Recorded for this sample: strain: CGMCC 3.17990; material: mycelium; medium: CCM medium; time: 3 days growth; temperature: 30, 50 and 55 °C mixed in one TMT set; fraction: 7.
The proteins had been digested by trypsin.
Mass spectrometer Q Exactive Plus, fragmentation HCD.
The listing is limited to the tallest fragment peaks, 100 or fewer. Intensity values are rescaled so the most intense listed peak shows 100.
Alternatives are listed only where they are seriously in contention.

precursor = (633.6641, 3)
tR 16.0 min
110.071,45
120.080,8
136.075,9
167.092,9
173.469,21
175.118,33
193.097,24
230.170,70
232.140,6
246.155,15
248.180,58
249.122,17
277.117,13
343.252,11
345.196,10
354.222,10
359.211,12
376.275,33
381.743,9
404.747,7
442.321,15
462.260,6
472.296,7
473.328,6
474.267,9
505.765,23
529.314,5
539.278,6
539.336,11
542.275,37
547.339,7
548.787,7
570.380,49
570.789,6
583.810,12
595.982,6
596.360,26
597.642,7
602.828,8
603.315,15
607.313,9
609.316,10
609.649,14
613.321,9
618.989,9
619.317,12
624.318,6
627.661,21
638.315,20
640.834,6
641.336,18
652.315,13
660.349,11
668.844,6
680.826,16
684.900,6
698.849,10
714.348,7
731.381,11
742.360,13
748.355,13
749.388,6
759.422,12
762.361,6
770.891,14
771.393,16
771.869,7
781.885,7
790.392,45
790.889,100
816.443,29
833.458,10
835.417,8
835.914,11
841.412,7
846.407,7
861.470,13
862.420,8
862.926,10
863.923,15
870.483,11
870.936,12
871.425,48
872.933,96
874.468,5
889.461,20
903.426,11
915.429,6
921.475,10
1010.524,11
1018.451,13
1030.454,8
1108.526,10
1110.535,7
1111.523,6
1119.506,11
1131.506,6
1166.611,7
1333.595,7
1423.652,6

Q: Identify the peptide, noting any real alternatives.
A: [TMT6plex]-ELC[Carbamidomethyl]TGVH[Carbamidomethyl]GYGYK[TMT6plex]
Probability correct: 90%

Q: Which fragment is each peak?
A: 230.170 = tag ion, 110.071 = H immonium, 790.392 = b5, 542.275 = b7^2, 376.275 = y1, 816.443 = y5, 596.360 = y3, 505.765 = y6^2, 627.661 = prec-H2O^3, 889.461 = b6, 771.393 = y11^2 iso1, 680.826 = b10^2, 770.891 = y11^2, 652.315 = b9^2, 861.470 = a6, 759.422 = y4, 583.810 = y8^2, 359.211 = b1, 539.336 = y2, 1010.524 = y6, 136.075 = Y immonium, 1166.611 = y8, 472.296 = b2, 714.348 = y10^2, 570.789 = b8^2, 762.361 = b11^2

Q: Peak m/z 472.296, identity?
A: mz=472.296; ion=b2; description=the first 2 residues (EL), charge 1+